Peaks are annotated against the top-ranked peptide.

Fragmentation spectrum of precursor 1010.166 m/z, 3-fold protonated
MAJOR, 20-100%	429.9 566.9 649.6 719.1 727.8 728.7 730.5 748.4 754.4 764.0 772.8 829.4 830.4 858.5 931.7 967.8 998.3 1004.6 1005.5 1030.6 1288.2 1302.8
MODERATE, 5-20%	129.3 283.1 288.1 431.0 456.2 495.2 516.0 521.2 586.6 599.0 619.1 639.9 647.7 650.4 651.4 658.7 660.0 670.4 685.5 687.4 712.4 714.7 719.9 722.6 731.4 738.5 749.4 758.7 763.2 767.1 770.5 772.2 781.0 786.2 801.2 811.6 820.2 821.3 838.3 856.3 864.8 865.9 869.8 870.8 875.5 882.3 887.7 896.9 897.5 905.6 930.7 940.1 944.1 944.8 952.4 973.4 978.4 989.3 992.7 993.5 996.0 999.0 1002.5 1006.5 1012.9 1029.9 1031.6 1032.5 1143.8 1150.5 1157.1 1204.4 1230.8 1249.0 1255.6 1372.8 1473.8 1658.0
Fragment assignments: 730.5 [y7]; 858.5 [y8]; 429.9 [y8^2]; 1030.6 [y10]; 516.0 [y10^2]; 1143.8 [y11]; 1230.8 [y12]; 1372.8 [y14]; 456.2 [b4]; 811.6 [b7]; 864.8 [b17^2]; 1150.5 [b23^2]; 712.4 [y7-18]; 973.4 [y9 or y20^2]; 1004.6 [prec-18^3]; 731.4 [y7+i]; 1031.6 [y10+i]
Putative peptide: EAVRPEEGESETASALAASLGDKPVQGSSR
Confidence in the match: 90%
PTMs: none; Formula: C124H206N38O50; Calculated mass: 3027.4745 Da; Cleavages seen: 9 of 29; Measured neutral mass: 3027.476 Da; Residues the ladder does not order: E1-R4, P5-E7, G8-L16, G21-D22, P24-R30

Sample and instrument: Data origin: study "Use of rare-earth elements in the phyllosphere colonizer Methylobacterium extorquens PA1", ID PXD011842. Species: Methylorubrum extorquens PA1. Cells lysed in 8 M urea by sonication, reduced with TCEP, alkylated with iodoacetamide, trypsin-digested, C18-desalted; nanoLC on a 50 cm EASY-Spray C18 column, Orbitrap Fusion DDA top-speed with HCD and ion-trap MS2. Sample conditions: strain: PA1; material: bacterial cells; setting: in planta (Arabidopsis thaliana phyllosphere). The digesting enzyme was trypsin. Tandem mass spectra were obtained on Orbitrap Fusion by means of HCD fragmentation. Fragment masses are of low resolution, good to about 0.5 m/z.